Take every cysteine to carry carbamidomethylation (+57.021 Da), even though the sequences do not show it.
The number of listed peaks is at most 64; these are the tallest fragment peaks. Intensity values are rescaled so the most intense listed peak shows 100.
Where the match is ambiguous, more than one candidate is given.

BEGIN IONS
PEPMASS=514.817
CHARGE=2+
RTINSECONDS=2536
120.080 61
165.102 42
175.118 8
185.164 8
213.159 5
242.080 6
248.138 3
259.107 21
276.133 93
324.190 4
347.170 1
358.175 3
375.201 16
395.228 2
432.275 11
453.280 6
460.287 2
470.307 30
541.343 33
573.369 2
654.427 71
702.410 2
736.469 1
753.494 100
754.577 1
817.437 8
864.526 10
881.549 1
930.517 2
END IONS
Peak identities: {"y1 +R": 175.118, "y4 +PVV": 470.307, "y5 +A": 541.343, "y6 +L": 654.427, "y7 +V": 753.494, "y8 +Q": 881.549, "b2 +FQ": 276.133, "b3 +V": 375.201, "y4-NH3": 453.280, "y7-NH3": 736.469, "y8-NH3": 864.526, "b2-NH3": 259.107, "b3-NH3": 358.175, "a2": 248.138, "imm F": 120.080}
Sequence: FQVLAPVVR, probability 99%
Mods: none
Formula: C49H81N13O11
Calculated monoisotopic mass: 1027.6179 Da
Cleavages seen: 6 of 8
Taxon: Mycolicibacterium smegmatis
Neutral mass: 1027.619 Da
Probably mixed in: VLDELTLAR (2+), giving b2 213.159, y4 460.287, y5 573.369, y6 702.410, y7 817.437, y8 930.517

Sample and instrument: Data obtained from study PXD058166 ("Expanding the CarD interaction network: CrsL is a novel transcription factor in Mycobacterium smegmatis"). The origin of the sample is Mycolicibacterium smegmatis. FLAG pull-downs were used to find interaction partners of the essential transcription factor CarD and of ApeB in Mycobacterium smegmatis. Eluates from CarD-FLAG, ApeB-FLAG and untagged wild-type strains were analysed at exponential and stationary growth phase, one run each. Sample details: material: cells; genotype: CarD-FLAG; treatment: anhydrotetracycline induction; dose: 1 ng/mL anhydrotetracycline; time: exponential phase (6 h); medium: Middlebrook 7H9 with 0.2% glycerol and 0.05% Tween 80; extract: anti-FLAG immunoprecipitation eluate. Protein cleavage by trypsin. The fragmentation method was HCD, and the measurements were made on Orbitrap Fusion Lumos.